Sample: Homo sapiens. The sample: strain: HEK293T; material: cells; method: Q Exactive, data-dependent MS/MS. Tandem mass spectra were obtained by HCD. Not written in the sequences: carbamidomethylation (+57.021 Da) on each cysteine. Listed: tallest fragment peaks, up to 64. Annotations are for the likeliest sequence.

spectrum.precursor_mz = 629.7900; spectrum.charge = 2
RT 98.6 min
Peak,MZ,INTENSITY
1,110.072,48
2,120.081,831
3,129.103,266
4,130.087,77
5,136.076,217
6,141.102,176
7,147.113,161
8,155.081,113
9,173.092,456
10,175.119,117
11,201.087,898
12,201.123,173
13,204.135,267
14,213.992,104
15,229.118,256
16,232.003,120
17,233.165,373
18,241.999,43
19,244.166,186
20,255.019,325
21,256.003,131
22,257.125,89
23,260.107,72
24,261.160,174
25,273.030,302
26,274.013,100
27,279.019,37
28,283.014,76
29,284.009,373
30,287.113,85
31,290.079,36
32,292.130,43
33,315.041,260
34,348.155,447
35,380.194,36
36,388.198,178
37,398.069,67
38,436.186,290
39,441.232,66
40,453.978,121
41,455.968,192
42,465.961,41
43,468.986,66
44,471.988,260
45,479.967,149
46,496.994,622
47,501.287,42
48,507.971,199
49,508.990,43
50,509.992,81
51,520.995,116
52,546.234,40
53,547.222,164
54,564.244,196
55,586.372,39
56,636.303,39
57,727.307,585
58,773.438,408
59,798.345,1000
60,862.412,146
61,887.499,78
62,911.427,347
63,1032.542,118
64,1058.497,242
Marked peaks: 147.113 is y1 +K; 436.186 is y3 +CE; 564.244 is y4 +Q; 727.307 is y5 +Y; 798.345 is y6 +A; 911.427 is y7 +L; 1058.497 is y8 +F; 201.087 is b2 +AE; 348.155 is b3 +F; 129.103 is y1-H2O; 130.087 is y1-NH3; 546.234 is y4-H2O; 547.222 is y4-NH3; 173.092 is a2; 233.165 is int(FL-CO); 261.160 is int(FL); 290.079 is int(CE); 292.130 is int(YQ); 120.081 is F immonium; 136.076 is Y immonium
Best match: AEFLAYQCEK
Posterior probability: 0.99
Modifications: only the fixed ones | Calculated mass: 1257.5700 Da | Precursor mass error: -3.6 ppm | Bonds covered: 7 of 9 | Order not fixed by the main ion series: A1-E2, C8-E9